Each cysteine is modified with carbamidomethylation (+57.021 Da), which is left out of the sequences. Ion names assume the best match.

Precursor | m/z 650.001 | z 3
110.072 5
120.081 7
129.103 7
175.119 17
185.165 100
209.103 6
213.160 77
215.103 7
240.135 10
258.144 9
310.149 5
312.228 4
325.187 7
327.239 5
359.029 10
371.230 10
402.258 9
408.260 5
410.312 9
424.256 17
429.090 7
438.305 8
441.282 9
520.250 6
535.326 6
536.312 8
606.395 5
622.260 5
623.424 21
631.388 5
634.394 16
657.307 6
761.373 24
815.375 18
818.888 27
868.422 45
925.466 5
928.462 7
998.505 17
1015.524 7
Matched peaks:
| m/z | ion |
|---|---|
| 175.119 | y_1 +R |
| 402.258 | y_3 +AR |
| 1015.524 | y_9 |
| 761.373 | y_14++ |
| 818.888 | y_15++ +D |
| 868.422 | y_16++ +V |
| 213.160 | b_2 +VL |
| 312.228 | b_3 +V |
| 998.505 | y_9-NH3 |
| 185.165 | a_2 |
| 215.103 | internal VD |
| 120.081 | imm(F) |
Assignment: VLVDSSFGQPTTQGEARR
Estimated probability: 90%
Mods: none
Formula: C82H134N26O29
Calculated monoisotopic mass: 1946.9810 Da
Cleavages seen: 6 of 17
Neutral mass: 1946.981 Da
Residues the ladder does not order: V1-L2, S5-Q9, P10-E15, A16-R17

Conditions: The analysed material came from Homo sapiens. Recorded for this sample: strain: HEK293T; material: cells; method: Q Exactive, data-dependent MS/MS. The peptides come from proteins digested with trypsin. Fragmentation | HCD.